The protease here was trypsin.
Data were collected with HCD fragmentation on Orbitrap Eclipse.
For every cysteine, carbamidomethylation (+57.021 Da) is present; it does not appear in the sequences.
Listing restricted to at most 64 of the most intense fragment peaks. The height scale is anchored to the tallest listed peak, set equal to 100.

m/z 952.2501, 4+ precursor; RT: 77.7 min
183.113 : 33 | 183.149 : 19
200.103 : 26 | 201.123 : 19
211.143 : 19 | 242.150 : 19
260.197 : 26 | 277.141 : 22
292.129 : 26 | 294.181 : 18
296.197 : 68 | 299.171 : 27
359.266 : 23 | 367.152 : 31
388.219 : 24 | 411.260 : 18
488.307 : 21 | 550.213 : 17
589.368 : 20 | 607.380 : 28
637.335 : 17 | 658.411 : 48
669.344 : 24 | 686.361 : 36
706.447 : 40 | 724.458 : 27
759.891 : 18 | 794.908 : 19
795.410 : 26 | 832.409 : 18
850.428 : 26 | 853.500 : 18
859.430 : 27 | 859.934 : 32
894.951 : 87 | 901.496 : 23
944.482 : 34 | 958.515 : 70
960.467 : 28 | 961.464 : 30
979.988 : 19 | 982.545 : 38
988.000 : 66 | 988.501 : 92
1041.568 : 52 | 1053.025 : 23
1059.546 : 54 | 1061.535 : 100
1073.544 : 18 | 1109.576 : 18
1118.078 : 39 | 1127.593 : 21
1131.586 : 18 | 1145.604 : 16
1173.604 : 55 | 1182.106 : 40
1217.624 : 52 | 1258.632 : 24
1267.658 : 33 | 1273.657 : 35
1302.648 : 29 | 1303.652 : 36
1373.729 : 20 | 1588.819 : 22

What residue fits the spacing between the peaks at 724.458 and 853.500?
The residue matching the gap of 129.042 is glutamate (E), residue mass 129.043.

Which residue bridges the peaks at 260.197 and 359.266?
The peaks are 99.069 apart, matching valine (V) with residue mass 99.068.

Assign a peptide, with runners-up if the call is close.
VTLPLTVEEYQVAQLFSVAEASKENTGGGEGIEVLK
Match confidence: 99%

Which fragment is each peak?
260.197 (y(2)) | 359.266 (y(3)) | 488.307 (y(4)) | 658.411 (y(6)) | 901.496 (y(9)) | 958.515 (y(10)) | 1173.604 (y(12)) | 1302.648 (y(13)) | 1588.819 (y(16)) | 794.908 (y(16) 2+) | 859.430 (y(17) 2+) | 894.951 (y(18) 2+) | 944.482 (y(19) 2+) | 988.000 (y(20) 2+) | 1061.535 (y(21) 2+) | 1118.078 (y(22) 2+) | 1182.106 (y(23) 2+) | 1217.624 (y(24) 2+) | 201.123 (b(2)) | 411.260 (b(4)) | 724.458 (b(7)) | 853.500 (b(8)) | 982.545 (b(9)) | 1145.604 (b(10)) | 1273.657 (b(11)) | 850.428 (y(17)-H2O 2+) | 1053.025 (y(21)-NH3 2+) | 1258.632 (y(25)-NH3 2+) | 183.113 (b(2)-H2O) | 296.197 (b(3)-H2O) | 607.380 (b(6)-H2O) | 706.447 (b(7)-H2O) | 1127.593 (b(10)-H2O) | 183.149 (int. LP-CO) | 200.103 (int. AQ) | 211.143 (int. LP) | 242.150 (int. QL) | 292.129 (int. YQ) | 299.171 (int. QVA) | 550.213 (int. EEYQ) | 669.344 (int. PLTVEE) | 795.410 (y(16) 2+ 13C) | 859.934 (y(17) 2+ 13C) | 988.501 (y(20) 2+ 13C) | 1303.652 (y(13) 13C)

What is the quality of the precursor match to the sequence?
theoretical_mz=952.2491; error=+1.0 ppm.

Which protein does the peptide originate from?
Vibrator, isoform B (vib, A0A0B4KGG5), residues 8 to 43.